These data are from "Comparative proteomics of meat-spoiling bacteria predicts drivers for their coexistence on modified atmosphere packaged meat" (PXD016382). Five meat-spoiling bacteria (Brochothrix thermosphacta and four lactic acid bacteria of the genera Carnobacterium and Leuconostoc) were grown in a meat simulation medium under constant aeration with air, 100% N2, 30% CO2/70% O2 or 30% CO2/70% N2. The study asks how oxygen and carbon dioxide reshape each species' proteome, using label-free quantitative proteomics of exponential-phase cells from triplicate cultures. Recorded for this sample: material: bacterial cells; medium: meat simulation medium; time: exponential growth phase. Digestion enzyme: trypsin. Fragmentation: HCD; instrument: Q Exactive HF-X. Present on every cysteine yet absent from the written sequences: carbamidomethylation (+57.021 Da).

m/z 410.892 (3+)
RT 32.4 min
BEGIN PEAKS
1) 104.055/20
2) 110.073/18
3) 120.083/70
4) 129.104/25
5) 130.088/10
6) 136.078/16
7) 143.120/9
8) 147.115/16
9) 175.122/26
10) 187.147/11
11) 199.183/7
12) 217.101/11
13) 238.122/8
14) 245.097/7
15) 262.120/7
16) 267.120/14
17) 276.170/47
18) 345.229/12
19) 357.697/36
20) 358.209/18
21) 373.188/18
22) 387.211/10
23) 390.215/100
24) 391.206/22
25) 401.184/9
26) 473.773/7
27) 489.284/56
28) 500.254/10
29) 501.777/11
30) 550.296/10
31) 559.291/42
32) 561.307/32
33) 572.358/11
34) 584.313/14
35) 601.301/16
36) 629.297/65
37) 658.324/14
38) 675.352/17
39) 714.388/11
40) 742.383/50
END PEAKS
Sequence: LDRDELVNTR - firm
PTMs: none; Monoisotopic mass: 1229.6364 Da; Protein: YjjG family noncanonical pyrimidine nucleotidase (RAK27_01575, A0AAW9JPT9); Precursor neutral mass: 1229.654 Da; Order taken from the database: R3-D4
Fragment annotation: {"y(3)": 390.215, "b(5)": 629.297, "y(4)": 489.284, "b(6)": 742.383, "y(2)": 276.170, "y(9)(2+)": 559.291, "y(6)-NH3(2+)": 357.697, "y(1)": 175.122, "y(3)-NH3": 373.188, "a(5)": 601.301, "y(6)-NH3": 714.388, "y(8)(2+)": 501.777, "b(4)": 500.254, "internal RDE": 401.184}